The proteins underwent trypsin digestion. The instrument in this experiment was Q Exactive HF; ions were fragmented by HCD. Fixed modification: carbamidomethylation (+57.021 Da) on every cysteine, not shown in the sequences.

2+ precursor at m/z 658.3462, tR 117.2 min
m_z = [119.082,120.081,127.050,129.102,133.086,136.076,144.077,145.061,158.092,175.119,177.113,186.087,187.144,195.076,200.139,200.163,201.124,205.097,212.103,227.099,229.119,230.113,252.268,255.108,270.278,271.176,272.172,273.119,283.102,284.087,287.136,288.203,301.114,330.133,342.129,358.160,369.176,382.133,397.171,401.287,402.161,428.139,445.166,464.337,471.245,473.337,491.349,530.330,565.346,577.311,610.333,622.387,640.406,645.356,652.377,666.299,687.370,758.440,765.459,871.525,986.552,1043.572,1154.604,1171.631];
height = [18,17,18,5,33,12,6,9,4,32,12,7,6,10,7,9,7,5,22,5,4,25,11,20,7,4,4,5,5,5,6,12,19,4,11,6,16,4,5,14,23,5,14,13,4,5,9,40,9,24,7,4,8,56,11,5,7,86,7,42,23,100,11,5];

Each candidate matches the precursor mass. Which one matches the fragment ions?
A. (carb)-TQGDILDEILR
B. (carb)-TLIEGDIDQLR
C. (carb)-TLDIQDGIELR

(carb)-TQGDILDEILR, choice A. Match counts for b and y ions: 13 for A, 4 for B and 5 for C.

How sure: good, 90%
Peak labels:
175.119  y1
288.203  y2
401.287  y3
530.330  y4
645.356  y5
758.440  y6
871.525  y7
986.552  y8
1043.572  y9
1171.631  y10
145.061  b1
273.119  b2
445.166  b4
158.092  y1-NH3
271.176  y2-NH3
1154.604  y10-NH3
577.311  y10-H2O^2
255.108  b2-H2O
428.139  b4-NH3
186.087  int. QG
201.124  int. DI-CO
229.119  int. DI
301.114  int. QGD
358.160  int. LDE
471.245  int. ILDE